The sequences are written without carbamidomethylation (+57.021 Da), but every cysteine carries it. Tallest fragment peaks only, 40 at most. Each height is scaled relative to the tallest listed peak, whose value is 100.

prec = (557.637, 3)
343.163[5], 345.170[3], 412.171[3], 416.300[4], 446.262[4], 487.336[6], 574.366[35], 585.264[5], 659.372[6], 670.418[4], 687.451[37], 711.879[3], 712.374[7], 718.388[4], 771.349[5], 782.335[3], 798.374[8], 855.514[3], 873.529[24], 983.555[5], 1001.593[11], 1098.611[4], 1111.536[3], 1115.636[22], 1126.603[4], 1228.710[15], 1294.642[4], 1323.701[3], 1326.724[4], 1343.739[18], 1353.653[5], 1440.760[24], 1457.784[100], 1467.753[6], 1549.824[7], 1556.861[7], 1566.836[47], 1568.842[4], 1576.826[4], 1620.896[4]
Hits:
* NVNDLNQWLSALRK: very high, 99%
Mods: none
Intensity explained: 71%
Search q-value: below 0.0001
From protein: RasGAP-activating-like protein 1 (Rasal1, Q9Z268)
Observed mass: 1669.889 Da
Stretches of unproven order: L12-K14
Peak annotations: [(343.163, "int(NDL)"), (416.300, "y3"), (487.336, "y4"), (574.366, "y5"), (670.418, "y6-NH3"), (687.451, "y6"), (798.374, "b7"), (855.514, "y7-H2O"), (873.529, "y7"), (1001.593, "y8"), (1098.611, "y9-NH3"), (1115.636, "y9"), (1228.710, "y10"), (1326.724, "y11-NH3"), (1343.739, "y11"), (1440.760, "y12-NH3"), (1457.784, "y12"), (1556.861, "y13")]

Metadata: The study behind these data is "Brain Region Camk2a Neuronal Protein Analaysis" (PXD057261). The biological source of the sample is Mus musculus. Brain tissue sonicated in urea/SDS lysis buffer, lipid and nucleic acid removal, pre-clearing, enrichment of azide-labelled proteins on DBCO agarose beads, digestion, desalting; nanoElute C18 25 cm, 32 min gradient, timsTOF Pro DDA-PASEF. The sample: extract: BONCAT-labelled protein enrichment (DBCO beads). Peptides were generated by digestion with trypsin. The instrument was timsTOF Pro.